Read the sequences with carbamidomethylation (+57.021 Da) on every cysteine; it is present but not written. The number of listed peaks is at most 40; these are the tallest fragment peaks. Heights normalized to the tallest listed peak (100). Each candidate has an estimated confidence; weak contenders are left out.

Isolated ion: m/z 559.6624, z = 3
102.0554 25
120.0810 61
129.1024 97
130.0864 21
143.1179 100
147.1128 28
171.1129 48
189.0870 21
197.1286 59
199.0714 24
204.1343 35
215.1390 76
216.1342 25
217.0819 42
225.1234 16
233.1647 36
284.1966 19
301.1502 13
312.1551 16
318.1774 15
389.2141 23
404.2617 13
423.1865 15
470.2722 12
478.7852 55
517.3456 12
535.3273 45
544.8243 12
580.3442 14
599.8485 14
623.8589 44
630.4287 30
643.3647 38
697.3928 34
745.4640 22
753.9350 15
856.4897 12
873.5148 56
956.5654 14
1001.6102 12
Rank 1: GLLFSASKQDLLRTK
ID confidence: 0.99
Molecular formula: C75H129N21O22
Theoretical neutral mass: 1675.9621 Da
Error: +1.9 ppm
Backbone bonds with an ion: 11 of 14
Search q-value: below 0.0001
Observed mass: 1675.965 Da
Ion assignments:
ion	m/z
F immonium	120.08
y1-H2O	129.10
y1-NH3	130.09
a2	143.12
y1	147.11
b2	171.11
internal SK	216.13
b3	284.20
y3	404.26
y4	517.35
y9++	544.82
y10++	580.34
y11++	623.86
y5	630.43
y12++	697.39
y13++	753.94
y7-NH3	856.49
y7	873.51
y8	1001.61

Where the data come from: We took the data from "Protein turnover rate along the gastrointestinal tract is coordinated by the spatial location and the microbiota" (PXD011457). Organism(s): Mus musculus. Sample details: fraction: SAX fraction pH 11. Proteolysis was carried out with trypsin. Fragmentation was carried out by HCD.